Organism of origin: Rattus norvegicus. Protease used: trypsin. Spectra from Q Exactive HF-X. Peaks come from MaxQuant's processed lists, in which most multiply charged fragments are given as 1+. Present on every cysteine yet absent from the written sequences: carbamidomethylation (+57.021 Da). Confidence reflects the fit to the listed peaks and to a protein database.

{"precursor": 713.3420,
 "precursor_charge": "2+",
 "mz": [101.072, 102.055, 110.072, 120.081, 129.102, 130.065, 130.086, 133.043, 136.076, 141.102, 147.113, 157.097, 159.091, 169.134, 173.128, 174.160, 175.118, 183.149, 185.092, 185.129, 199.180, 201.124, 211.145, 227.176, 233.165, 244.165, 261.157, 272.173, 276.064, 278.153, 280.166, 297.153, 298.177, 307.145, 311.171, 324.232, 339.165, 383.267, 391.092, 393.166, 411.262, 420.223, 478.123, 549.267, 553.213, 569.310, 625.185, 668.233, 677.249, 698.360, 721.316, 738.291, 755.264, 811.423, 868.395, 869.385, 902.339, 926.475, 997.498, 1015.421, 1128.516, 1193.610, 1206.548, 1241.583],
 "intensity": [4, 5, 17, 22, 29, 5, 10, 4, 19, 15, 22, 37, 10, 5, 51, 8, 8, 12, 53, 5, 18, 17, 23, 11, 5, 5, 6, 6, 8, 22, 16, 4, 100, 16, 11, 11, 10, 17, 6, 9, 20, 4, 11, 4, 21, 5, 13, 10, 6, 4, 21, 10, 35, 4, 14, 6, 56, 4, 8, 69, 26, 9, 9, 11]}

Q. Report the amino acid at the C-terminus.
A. K, lysine.

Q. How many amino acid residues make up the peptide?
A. It has 12 residues.

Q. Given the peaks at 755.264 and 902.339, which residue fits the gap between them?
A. The separation is 147.075, consistent with phenylalanine (F) at residue mass 147.068.

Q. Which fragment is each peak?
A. 147.113 = y1 | 278.153 = y2 | 553.213 = y4 | 668.233 = y5 | 755.264 = y6 | 902.339 = y7 | 1015.421 = y8 | 1128.516 = y9 | 1241.583 = y10 | 185.092 = b2 | 298.177 = b3 | 411.262 = b4 | 129.102 = y1-H2O | 130.086 = y1-NH3 | 280.166 = b3-H2O | 157.097 = a2 | 383.267 = a4 | 183.149 = int. PL-CO | 199.180 = int. LI-CO | 211.145 = int. PL | 227.176 = int. LI | 276.064 = int. DC | 391.092 = int. DCN(+0.98) | 478.123 = int. SDCN(+0.98) | 120.081 = imm F | 133.043 = imm C(cam)

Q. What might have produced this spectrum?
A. SPLIIFSDCN(+0.98)MK
Confidence in the match: 0.99

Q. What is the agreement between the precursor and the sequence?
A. Referenced to the computed m/z of 713.3413, the error is +1.0 ppm.

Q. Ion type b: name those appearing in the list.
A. b2, b3 and b4.

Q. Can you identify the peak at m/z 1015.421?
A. It is y8 at m/z 1015.421: the last 8 residues (IFSDCNMK), charge 1+.